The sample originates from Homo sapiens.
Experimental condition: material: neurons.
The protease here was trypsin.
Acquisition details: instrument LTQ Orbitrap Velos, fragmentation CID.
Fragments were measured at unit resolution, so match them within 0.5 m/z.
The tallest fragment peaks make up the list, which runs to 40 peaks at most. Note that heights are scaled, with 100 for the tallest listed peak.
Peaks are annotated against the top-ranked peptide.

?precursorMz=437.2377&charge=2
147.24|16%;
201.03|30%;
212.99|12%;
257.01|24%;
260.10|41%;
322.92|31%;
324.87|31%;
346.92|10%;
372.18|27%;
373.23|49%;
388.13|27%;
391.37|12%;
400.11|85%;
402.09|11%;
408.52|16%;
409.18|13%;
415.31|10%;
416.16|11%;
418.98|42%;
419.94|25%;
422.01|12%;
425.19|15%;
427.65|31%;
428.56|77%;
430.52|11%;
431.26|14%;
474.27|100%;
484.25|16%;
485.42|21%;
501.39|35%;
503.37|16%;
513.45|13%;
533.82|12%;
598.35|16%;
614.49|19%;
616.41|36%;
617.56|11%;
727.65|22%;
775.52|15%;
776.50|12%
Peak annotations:
| m/z | ion |
|---|---|
| 147.24 | y1 +K |
| 260.10 | y2 +L |
| 373.23 | y3 +L |
| 616.41 | y5 +NE |
| 372.18 | b3 +EQN |
| 501.39 | b4 +E |
| 614.49 | b5 +L |
| 485.42 | y4-NH3 |
| 598.35 | y5-H2O |
| 428.56 | prec-H2O²⁺ |
| 617.56 | y5+i |
Peptide call: EQNELLK (tentative) or EQENLLK (tentative) or QEIENLK (doubtful)